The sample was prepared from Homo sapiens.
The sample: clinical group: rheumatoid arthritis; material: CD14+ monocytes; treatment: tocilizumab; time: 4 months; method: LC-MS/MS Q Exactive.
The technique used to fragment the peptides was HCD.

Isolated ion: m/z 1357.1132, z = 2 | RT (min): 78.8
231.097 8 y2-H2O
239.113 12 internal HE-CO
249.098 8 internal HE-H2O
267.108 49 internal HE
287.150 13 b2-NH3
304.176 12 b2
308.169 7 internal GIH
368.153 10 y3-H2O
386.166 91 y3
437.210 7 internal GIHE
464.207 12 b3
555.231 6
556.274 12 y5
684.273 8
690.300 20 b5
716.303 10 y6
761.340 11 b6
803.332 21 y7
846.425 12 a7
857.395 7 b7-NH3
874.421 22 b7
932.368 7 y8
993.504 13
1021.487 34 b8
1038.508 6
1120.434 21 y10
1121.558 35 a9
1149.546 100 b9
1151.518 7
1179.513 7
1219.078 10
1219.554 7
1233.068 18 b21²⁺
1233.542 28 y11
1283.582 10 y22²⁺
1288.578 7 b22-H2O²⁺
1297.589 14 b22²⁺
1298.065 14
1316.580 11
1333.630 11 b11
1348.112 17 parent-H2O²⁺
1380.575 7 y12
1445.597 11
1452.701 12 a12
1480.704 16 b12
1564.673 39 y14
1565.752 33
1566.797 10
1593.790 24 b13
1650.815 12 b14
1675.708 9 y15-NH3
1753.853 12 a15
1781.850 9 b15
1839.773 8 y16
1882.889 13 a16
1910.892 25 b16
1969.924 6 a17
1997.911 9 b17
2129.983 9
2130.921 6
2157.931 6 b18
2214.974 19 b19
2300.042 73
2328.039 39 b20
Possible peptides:
  FRC[Carbamidomethyl]PEALFQPSFLGMESC[Carbamidomethyl]GIHET 99%
Modified residues: carbamidomethylation on C3 and carbamidomethylation on C18 | Elemental formula: C119H177N31O36S3 | Theoretical neutral mass: 2712.2135 Da | Bonds covered: 20 of 22 | Observed mass: 2712.212 Da